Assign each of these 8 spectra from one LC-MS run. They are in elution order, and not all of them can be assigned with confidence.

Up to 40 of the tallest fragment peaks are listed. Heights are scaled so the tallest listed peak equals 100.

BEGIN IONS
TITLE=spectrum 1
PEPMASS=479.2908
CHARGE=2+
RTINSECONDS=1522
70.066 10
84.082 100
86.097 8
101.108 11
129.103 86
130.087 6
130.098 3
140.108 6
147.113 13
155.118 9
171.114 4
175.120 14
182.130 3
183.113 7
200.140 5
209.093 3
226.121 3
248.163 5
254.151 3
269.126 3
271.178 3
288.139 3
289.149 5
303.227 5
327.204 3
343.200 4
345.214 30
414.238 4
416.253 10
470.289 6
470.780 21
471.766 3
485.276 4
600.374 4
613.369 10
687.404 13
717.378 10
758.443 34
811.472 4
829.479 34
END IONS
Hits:
#1 KAASK[Propionyl]APTK (confidence 0.90)
Peak identities: 70.066 (immonium P), 84.082 (immonium K-NH3), 101.108 (a1), 129.103 (y1-H2O), 130.087 (y1-NH3), 147.113 (y1), 182.130 (b2-H2O), 183.113 (b2-NH3), 200.140 (b2), 248.163 (y2), 254.151 (b3-NH3), 271.178 (b3), 327.204 (y3-H2O), 343.200 (internal ASK[Propionyl]), 345.214 (y3), 414.238 (internal AASK[Propionyl]), 416.253 (y4), 470.289 (precursor-H2O^2), 470.780 (precursor-NH3^2), 600.374 (y5), 613.369 (b6), 687.404 (y6), 758.443 (y7), 811.472 (b8), 829.479 (y8)

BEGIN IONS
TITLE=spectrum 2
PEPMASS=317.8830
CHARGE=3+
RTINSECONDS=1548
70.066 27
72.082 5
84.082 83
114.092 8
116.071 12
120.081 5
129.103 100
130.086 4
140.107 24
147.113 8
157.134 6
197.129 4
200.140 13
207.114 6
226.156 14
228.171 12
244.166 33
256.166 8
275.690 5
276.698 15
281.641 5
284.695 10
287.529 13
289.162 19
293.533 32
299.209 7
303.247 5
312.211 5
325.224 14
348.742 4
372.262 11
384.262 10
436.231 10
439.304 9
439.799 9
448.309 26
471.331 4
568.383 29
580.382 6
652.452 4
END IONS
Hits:
#1 K[Propionyl]AKPVKPK (confidence 0.75)
#2 KAK[Propionyl]PVKPK (confidence 0.10)
Peak identities (best match): 70.066 (immonium P), 72.082 (immonium V), 84.082 (immonium K-NH3), 129.103 (y1-H2O), 130.086 (y1-NH3), 147.113 (y1), 157.134 (a1), 226.156 (y2-H2O), 228.171 (a2), 244.166 (y2), 256.166 (b2), 284.695 (y5^2), 312.211 (precursor-NH3^3), 325.224 (internal KPV), 348.742 (y6^2), 372.262 (y3), 384.262 (b3), 471.331 (y4), 568.383 (y5), 580.382 (b5)

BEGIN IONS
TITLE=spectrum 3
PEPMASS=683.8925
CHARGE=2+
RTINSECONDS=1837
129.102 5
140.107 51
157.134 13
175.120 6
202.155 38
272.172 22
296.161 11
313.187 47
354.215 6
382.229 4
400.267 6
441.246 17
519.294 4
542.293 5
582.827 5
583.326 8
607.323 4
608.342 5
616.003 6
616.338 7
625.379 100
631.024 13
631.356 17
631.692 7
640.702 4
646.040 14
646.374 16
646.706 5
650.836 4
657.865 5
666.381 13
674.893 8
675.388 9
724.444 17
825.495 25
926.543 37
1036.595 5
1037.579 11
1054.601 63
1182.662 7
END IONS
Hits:
#1 K[Propionyl]QQTTVPQKPR (confidence 0.90)
Peak identities: 157.134 (a1), 175.120 (y1), 272.172 (y2), 296.161 (b2-NH3), 313.187 (b2), 354.215 (y6-NH3^2), 400.267 (y3), 441.246 (b3), 519.294 (y9-NH3^2), 542.293 (b4), 582.827 (y10-H2O^2), 583.326 (y10-NH3^2), 625.379 (y5), 674.893 (precursor-H2O^2), 724.444 (y6), 825.495 (y7), 926.543 (y8), 1036.595 (y9-H2O), 1037.579 (y9-NH3), 1054.601 (y9), 1182.662 (y10)

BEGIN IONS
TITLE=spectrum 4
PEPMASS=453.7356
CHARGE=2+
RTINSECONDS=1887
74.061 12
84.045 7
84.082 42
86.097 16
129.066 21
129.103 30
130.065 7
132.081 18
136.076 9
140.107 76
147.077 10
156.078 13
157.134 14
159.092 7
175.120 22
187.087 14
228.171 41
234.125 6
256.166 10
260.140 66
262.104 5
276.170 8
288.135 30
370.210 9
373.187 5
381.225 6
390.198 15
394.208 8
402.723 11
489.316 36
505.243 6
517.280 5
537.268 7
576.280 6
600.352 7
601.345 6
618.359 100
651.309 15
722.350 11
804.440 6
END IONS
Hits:
#1 K[Propionyl]ANFKDQ (confidence 0.40)
Peak identities: 84.045 (immonium Q-NH3), 84.082 (immonium K-NH3), 129.066 (y1-H2O), 147.077 (y1), 157.134 (a1), 228.171 (a2), 256.166 (b2), 262.104 (y2), 370.210 (b3), 390.198 (y3), 517.280 (b4), 537.268 (y4), 651.309 (y5), 722.350 (y6)

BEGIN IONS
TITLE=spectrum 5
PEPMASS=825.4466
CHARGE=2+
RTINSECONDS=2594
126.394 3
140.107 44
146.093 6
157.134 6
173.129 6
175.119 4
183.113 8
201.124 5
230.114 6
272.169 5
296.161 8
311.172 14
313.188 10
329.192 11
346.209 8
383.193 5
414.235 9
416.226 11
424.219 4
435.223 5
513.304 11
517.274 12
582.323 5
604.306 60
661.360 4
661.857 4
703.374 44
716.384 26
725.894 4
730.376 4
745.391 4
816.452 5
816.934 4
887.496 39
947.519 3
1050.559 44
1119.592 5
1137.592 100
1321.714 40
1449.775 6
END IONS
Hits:
#1 VTQK[Propionyl]SYK[Propionyl]VSTSGPR (confidence 0.90)
Peak identities: 173.129 (a2), 175.119 (y1), 183.113 (b2-H2O), 201.124 (b2), 230.114 (internal TQ), 272.169 (y2), 311.172 (b3-H2O), 313.188 (internal QK[Propionyl]), 329.192 (y3), 414.235 (internal TQK[Propionyl]), 416.226 (y4), 435.223 (internal K[Propionyl]SY), 513.304 (b4), 517.274 (y5), 582.323 (b5-H2O), 604.306 (y6), 661.360 (b11^2), 661.857 (b11^2 isotope), 703.374 (y7), 716.384 (y12-H2O^2), 745.391 (b6-H2O), 816.934 (precursor-NH3^2), 887.496 (y8), 947.519 (b7), 1050.559 (y9), 1119.592 (y10-H2O), 1137.592 (y10), 1321.714 (b11), 1449.775 (y12)

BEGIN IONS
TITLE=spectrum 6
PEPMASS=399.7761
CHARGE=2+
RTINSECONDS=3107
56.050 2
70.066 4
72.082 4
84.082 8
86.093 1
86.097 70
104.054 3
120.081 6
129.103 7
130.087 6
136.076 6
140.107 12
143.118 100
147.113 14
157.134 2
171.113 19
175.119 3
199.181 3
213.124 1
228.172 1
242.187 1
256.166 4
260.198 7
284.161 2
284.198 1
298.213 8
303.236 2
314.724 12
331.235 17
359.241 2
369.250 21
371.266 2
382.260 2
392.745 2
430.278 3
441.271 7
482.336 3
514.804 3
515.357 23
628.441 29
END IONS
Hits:
#1 GLLK[Propionyl]ALK (confidence 0.90)
Peak identities: 84.082 (immonium K-NH3), 86.097 (immonium L/I), 129.103 (y1-H2O), 130.087 (y1-NH3), 143.118 (a2), 147.113 (y1), 171.113 (b2), 228.172 (internal K[Propionyl]A-CO), 242.187 (y2-H2O), 256.166 (internal K[Propionyl]A), 260.198 (y2), 284.198 (b3), 298.213 (internal LK[Propionyl]), 314.724 (y5^2), 331.235 (y3), 369.250 (internal LK[Propionyl]A), 371.266 (y6^2), 482.336 (internal LLK[Propionyl]A), 515.357 (y4), 628.441 (y5)

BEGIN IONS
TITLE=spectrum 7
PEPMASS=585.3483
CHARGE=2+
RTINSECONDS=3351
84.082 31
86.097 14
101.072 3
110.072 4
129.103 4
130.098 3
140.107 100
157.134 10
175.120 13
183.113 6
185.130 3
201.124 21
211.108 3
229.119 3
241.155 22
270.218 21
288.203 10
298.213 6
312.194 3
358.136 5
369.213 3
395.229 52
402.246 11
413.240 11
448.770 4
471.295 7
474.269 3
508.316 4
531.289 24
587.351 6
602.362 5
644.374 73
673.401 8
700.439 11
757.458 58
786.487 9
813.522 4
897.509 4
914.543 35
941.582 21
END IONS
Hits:
#1 EVK[Propionyl]ILENLR (confidence 0.90)
Peak identities: 86.097 (immonium L/I), 175.120 (y1), 201.124 (a2), 211.108 (b2-H2O), 229.119 (b2), 270.218 (internal K[Propionyl]I-CO), 288.203 (y2), 298.213 (internal K[Propionyl]I), 395.229 (b3-H2O), 402.246 (y3), 413.240 (b3), 471.295 (y7^2), 508.316 (b4-H2O), 531.289 (y4), 644.374 (y5), 757.458 (y6), 941.582 (y7)

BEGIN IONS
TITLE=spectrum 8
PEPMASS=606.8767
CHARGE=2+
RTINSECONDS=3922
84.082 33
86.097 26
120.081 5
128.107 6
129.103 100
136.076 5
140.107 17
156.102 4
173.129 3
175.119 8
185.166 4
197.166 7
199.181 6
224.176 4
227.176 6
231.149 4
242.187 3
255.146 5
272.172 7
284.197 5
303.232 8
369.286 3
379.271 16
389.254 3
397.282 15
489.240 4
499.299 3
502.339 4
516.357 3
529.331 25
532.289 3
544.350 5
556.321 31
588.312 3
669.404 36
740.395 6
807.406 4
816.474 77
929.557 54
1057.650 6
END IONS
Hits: unassigned

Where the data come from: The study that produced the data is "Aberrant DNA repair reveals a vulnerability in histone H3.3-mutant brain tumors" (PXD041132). The analysed material came from Homo sapiens. Experimental condition: strain: U2OS; material: cells (histone gel bands from total extract). Protease used: trypsin. The spectra come from Q Exactive HF, and fragmentation was by HCD.